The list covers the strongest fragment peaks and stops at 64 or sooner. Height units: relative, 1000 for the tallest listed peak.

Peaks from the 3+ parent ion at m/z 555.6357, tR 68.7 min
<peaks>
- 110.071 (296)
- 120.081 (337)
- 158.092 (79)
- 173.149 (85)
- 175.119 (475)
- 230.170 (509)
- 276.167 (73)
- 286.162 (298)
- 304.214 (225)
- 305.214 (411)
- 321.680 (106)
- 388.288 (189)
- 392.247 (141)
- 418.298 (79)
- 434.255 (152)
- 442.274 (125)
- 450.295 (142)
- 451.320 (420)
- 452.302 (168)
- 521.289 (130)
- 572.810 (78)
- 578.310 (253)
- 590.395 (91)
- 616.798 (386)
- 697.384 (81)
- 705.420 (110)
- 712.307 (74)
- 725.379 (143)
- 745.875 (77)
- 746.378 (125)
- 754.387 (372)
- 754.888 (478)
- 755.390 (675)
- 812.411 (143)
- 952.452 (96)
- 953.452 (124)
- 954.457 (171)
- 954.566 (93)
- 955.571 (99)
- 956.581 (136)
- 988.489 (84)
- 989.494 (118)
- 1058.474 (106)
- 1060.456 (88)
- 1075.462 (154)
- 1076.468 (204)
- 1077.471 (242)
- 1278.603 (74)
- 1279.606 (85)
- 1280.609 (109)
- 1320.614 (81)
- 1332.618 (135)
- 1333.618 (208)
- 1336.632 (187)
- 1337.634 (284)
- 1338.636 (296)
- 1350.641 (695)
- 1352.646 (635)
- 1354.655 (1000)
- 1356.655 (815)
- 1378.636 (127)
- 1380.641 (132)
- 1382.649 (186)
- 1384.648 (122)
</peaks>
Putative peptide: (+304.21)-SEGFSMDRK(+304.21), 99%
Modified residues: a TMTpro tag on the N-terminus and a TMTpro tag on K9; Monoisotopic mass: 1663.8849 Da; Error: +0.2 ppm; Explained intensity: 19%; Protein: Hepatoma-derived growth factor-related protein 2 (HDGFL2, Q7Z4V5); Species: Homo sapiens; Neutral mass: 1663.885 Da
Identified fragments:
Imm-F	120.081
y(2)^2	304.214
whole tag	305.214
b(1)	392.247
y(1)	451.320
b(2)	521.289
y(7)^2	572.810
b(3)	578.310
y(2)-17	590.395
a(4)	697.384
y(3)-17	705.420
b(4)	725.379
b(5)	812.411
b(7)	1058.474

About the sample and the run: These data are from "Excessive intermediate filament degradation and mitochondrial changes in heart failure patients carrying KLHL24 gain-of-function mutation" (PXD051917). The sample analysed here came from Homo sapiens. The proteins underwent trypsin digestion. Peptides were fragmented with HCD and the spectra were recorded on Orbitrap Exploris 480.